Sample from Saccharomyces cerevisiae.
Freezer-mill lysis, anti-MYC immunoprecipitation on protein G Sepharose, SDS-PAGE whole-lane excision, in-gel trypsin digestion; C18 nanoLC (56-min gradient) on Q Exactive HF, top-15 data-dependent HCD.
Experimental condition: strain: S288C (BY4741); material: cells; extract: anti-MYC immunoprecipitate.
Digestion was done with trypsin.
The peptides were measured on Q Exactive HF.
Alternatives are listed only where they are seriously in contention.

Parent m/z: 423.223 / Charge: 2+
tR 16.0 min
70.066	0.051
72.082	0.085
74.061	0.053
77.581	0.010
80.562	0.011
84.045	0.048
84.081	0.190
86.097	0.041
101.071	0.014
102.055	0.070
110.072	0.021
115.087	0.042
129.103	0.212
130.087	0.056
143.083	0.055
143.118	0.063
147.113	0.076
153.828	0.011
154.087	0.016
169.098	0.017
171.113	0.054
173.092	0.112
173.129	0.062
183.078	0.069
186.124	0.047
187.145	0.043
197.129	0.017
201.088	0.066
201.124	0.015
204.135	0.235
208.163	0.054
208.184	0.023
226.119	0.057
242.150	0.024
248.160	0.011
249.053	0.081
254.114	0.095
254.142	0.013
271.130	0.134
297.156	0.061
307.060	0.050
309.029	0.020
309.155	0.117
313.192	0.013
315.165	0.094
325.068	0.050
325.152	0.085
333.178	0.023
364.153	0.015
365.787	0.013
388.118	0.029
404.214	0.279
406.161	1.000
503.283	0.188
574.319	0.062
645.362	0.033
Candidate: EAAAVAEGK 0.99
Modifications: none; Molecular formula: C35H60N10O14; Monoisotopic mass: 844.4290 Da; Bonds covered: 7 of 8; Protein match: Large ribosomal subunit protein eL8A (RPL8A, P17076); Residues: 112-120; Order not fixed by the main ion series: E1-A2
Ions assigned:
  404.214 y4
  204.135 y2
  129.103 y1-H2O
  84.081 Imm-K-NH3
  503.283 y5
  173.092 a2
  254.114 b3-H2O
  315.165 y3-H2O
  72.082 Imm-V
  325.152 b4-H2O
  147.113 y1
  102.055 a1
  183.078 b2-H2O
  201.088 b2
  574.319 y6
  130.087 y1-NH3
  84.045 Imm-E-H2O
  186.124 y2-H2O
  645.362 y7
  242.150 internal AAV
  333.178 y3